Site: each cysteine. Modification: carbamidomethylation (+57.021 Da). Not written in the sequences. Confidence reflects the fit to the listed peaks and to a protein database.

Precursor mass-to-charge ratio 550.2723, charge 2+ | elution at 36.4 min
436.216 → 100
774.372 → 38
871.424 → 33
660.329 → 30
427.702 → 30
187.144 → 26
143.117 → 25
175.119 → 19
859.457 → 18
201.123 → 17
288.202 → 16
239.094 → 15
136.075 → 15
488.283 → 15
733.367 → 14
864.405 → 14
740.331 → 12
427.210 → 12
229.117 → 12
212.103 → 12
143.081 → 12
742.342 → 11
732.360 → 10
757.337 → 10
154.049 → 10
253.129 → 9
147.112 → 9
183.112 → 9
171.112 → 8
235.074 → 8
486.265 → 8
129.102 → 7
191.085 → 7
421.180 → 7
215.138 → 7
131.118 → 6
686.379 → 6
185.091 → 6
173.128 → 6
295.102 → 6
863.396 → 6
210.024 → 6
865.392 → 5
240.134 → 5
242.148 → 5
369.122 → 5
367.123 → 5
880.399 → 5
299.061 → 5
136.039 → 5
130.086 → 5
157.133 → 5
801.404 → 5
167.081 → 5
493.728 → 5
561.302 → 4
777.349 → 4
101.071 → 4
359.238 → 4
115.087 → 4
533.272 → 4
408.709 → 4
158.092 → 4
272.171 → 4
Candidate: LDPNGDAELR, very high, 99%
Mods: none
Formula: C45H74N14O18
Precursor error: -0.5 ppm
Matched intensity: 46%
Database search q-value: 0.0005
Organism: Marchantia polymorpha
Order not fixed by the main ion series: G5-D6, A7-E8
Ion assignments:
* 158.092 = y1-17
* 175.119 = y1
* 201.123 = a2
* 212.103 = internal PN
* 229.117 = b2
* 288.202 = y2
* 427.210 = y8-18(2+)
* 427.702 = y8-17(2+)
* 436.216 = y8(2+)
* 488.283 = y4
* 493.728 = y9(2+)
* 660.329 = y6
* 774.372 = y7
* 871.424 = y8
Probable second peptide in the scan: SM[Oxidation]MGNSDLAR [z=2] - b2 235.074, y3 359.238, y5 561.302, y7 732.360, y8 863.396

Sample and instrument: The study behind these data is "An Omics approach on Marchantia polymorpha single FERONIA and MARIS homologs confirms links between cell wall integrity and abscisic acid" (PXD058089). The specimen is from Marchantia polymorpha. Recorded for this sample: run type: fraction series; material: thallus with rhizoids; pooled conditions: Tak-1, Tak-2, Mpfer-1, Mpmri-1; extract: strong cation exchange fractionation; fraction: SCX fraction 5. Proteolytic enzyme: trypsin. Fragmentation: HCD; instrument: Q Exactive Plus.